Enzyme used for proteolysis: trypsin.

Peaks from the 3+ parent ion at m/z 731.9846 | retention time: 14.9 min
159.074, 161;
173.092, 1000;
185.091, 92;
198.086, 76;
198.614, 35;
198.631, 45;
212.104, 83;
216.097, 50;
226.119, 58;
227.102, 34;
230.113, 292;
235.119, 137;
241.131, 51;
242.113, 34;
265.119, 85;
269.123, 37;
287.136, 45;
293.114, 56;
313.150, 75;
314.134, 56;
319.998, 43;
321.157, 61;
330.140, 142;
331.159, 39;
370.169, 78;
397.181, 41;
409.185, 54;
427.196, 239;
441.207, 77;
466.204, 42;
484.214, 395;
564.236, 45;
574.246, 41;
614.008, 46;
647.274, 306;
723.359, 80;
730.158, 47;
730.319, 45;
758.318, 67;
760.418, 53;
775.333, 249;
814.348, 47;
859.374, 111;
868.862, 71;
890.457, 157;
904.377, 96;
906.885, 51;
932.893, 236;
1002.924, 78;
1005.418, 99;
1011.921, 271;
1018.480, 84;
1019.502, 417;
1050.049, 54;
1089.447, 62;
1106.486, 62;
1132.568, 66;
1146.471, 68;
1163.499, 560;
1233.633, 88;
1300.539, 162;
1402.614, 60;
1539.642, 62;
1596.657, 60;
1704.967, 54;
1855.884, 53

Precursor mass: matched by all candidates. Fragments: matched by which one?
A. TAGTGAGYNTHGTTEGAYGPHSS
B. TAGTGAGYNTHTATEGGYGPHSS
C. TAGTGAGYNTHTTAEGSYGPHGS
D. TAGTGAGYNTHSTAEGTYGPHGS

A; TAGTGAGYNTHGTTEGAYGPHSS. Ion matches (b and y): 15 for A, 11 for B, 7 for C and 9 for D.

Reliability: firm
Peak labels: 159.074 is internal-GT, 173.092 is b(2), 198.086 is internal-NT-18, 212.104 is b(3)-18, 216.097 is internal-NT, 230.113 is b(3), 235.119 is internal-PH, 287.136 is internal-AGTG, 313.150 is b(4)-18, 330.140 is y(3), 331.159 is b(4), 370.169 is b(5)-18, 397.181 is internal-THGT, 409.185 is y(4)-18, 427.196 is y(4), 441.207 is b(6)-18, 466.204 is y(5)-18, 484.214 is y(5), 647.274 is y(6), 730.319 is b(16)-17^2, 758.318 is y(15)^2, 775.333 is y(8), 859.374 is y(17)-18^2, 904.377 is y(9), 932.893 is b(20)^2, 1002.924 is y(21)-17^2, 1005.418 is y(10), 1106.486 is y(11), 1163.499 is y(12), 1300.539 is y(13), 1402.614 is b(15)-17